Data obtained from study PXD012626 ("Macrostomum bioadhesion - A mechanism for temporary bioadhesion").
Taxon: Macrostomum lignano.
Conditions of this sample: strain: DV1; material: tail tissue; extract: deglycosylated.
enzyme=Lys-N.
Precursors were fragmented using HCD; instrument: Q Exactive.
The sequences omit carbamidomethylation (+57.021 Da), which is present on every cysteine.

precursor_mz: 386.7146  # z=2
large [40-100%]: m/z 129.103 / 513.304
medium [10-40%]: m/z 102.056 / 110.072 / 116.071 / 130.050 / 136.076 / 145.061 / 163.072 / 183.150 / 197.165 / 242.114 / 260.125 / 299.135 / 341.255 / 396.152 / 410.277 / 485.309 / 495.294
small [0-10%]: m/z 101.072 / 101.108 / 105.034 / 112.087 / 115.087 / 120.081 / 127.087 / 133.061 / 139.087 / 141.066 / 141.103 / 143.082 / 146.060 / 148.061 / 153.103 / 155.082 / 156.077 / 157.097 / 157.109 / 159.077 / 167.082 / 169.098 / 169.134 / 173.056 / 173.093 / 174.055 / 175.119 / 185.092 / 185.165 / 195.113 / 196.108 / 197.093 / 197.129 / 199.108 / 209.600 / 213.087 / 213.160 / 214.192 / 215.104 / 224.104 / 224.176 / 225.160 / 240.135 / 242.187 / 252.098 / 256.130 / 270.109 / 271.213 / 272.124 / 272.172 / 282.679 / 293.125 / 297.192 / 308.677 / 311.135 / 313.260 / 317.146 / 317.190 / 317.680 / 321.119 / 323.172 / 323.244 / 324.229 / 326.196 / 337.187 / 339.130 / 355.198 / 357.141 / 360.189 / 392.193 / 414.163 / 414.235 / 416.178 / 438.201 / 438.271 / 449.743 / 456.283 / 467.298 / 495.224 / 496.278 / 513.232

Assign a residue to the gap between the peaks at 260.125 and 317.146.
The interval measures 57.021 and matches glycine (G), residue mass 57.021.

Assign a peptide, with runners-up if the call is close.
KIVDGPSG
Estimated confidence: 99%

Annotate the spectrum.
a1 at 101.108, y2-H2O at 145.061, y2 at 163.072, a2 at 214.192, b2-H2O at 224.176, b2-NH3 at 225.160, y3-H2O at 242.114, b2 at 242.187, y3 at 260.125, internal DGP at 270.109, internal VDG at 272.124, y4-H2O at 299.135, a3 at 313.260, y4 at 317.146, b3-H2O at 323.244, b3-NH3 at 324.229, b3 at 341.255, internal DGPS at 357.141, y5-H2O at 414.163, b4-H2O at 438.271, b4 at 456.283, a5 at 485.309, b5-H2O at 495.294, b5-NH3 at 496.278, y6-H2O at 513.232, b5 at 513.304

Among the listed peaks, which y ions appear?
y2, y3 and y4.

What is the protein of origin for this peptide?
glyceraldehyde-3-phosphate dehydrogenase (phosphorylating) (A0A1I8I4Y4), residues 413 to 420; it is shared, with other genes numbering 5.

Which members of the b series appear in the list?
b2, b3, b4 and b5.

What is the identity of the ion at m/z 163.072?
Peak at m/z 163.072, assigned y2: the last 2 residues (SG), charge 1+.